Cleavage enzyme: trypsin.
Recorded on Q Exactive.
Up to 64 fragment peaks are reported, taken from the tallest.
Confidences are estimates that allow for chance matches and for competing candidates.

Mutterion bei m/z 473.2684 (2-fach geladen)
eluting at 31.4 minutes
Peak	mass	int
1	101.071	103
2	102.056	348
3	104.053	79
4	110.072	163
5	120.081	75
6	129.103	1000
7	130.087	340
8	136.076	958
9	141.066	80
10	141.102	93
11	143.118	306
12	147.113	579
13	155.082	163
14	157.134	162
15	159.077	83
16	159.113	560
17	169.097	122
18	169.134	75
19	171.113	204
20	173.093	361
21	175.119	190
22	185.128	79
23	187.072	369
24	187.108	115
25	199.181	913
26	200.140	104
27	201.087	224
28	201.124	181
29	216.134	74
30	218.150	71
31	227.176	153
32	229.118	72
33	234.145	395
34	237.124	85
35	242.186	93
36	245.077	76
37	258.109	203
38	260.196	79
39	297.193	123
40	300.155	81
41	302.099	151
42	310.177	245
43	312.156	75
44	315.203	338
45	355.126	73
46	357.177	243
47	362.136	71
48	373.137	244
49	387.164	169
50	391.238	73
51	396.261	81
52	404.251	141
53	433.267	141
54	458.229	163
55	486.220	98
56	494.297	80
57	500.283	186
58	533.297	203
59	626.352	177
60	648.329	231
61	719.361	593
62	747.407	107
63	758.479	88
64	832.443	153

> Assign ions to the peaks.
y1 +K (147.113) | y2 +S (234.145) | y4 +GI (404.251) | y5 +E (533.297) | y7 +AD (719.361) | y8 +L (832.443) | b2 +LL (227.176) | y1-H2O (129.103) | y1-NH3 (130.087) | y2-H2O (216.134) | a2 (199.181) | LAD internal (300.155) | DEG internal (302.099) | ADEG internal (373.137) | imm(E) (102.056)

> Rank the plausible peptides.
1. LLADEGISK (confidence 99%)

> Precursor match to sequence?
The calculated m/z is 473.2662, so the error is +4.6 ppm.

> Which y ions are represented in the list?
y1, y2, y4, y5, y7 and y8.